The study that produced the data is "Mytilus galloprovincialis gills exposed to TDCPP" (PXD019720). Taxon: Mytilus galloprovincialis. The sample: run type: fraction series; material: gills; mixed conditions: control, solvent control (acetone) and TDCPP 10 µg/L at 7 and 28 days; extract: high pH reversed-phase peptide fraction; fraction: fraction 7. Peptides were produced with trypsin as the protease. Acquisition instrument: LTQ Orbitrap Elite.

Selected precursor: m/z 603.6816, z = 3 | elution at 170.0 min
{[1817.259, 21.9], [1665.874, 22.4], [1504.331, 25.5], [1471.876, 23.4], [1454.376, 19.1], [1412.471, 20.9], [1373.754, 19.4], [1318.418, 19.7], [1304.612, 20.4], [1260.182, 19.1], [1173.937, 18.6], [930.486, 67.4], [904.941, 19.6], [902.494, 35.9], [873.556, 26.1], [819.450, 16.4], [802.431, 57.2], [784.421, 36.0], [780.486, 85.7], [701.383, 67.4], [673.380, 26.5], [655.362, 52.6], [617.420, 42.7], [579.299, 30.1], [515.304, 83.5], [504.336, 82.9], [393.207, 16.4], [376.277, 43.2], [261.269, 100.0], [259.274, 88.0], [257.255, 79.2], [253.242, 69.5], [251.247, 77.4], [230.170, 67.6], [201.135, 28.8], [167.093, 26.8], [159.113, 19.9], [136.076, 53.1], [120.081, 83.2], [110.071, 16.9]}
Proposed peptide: [TMT6plex]-GIDWTQVYLQK[TMT6plex]
Estimated probability: 0.99
Formula: C79[13C]8H135N17[15N]2O22 | Calculated monoisotopic mass: 1808.0238 Da | Precursor mass error: -0.5 ppm | Backbone bonds with an ion: 8 of 10 | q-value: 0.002 | Source protein: G protein-coupled receptor kinase (MGAL_10B032555, A0A8B6DV23) | Position in protein: 199-209 | Protein's organism: Mytilus galloprovincialis | Order not fixed by the main ion series: G1-D3
Fragment assignments:
| m/z | ion |
|---|---|
| 376.28 | y1 |
| 504.34 | y2 |
| 617.42 | y3 |
| 780.49 | y4 |
| 515.30 | b3 |
| 701.38 | b4 |
| 802.43 | b5 |
| 930.49 | b6 |
| 784.42 | b5-H2O |
| 902.49 | a6 |
| 136.08 | imm Y |
| 230.17 | intact tag |